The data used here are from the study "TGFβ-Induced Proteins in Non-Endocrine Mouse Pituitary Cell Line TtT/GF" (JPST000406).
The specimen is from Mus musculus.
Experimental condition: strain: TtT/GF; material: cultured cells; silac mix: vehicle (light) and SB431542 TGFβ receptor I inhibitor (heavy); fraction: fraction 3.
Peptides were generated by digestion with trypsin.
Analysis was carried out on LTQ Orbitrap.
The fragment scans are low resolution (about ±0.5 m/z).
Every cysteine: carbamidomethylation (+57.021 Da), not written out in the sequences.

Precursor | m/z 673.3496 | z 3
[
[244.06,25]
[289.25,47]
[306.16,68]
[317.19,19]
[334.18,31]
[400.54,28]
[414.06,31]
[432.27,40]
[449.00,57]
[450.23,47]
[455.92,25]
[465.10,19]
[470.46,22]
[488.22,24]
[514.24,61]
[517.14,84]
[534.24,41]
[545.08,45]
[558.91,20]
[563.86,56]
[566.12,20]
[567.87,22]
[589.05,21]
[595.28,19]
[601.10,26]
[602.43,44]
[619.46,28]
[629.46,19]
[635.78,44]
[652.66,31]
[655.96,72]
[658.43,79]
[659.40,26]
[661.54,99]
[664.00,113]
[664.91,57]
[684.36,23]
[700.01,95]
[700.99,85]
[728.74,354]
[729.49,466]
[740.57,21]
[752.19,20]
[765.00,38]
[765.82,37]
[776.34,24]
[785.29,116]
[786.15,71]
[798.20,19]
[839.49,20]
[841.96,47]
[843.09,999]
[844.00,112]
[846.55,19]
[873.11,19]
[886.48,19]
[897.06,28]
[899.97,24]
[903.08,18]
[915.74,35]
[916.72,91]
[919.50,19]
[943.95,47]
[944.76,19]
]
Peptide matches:
#1 WFDIGCLVVEDPVHGIR[Label:13C(6)] (99%)
Monoisotopic mass: 2017.0187 Da
Explained intensity: 41%
Cleavages seen: 9 of 16
Protein match: Protein PRRC1 (Prrc1, Q3UPH1)
Position in protein: 341-357
Measured neutral mass: 2017.027 Da
Residues whose order the peaks leave open: C6-L7, V9-D11, P12-V13, H14-R17
Marked peaks: a2 306.16; y4 488.22; y9^2+ 514.24; y10^2+ 563.86; b5 619.46; y6 684.36; y13^2+ 728.74; y14^2+ 785.29; y15^2+ 843.09; y16^2+ 916.72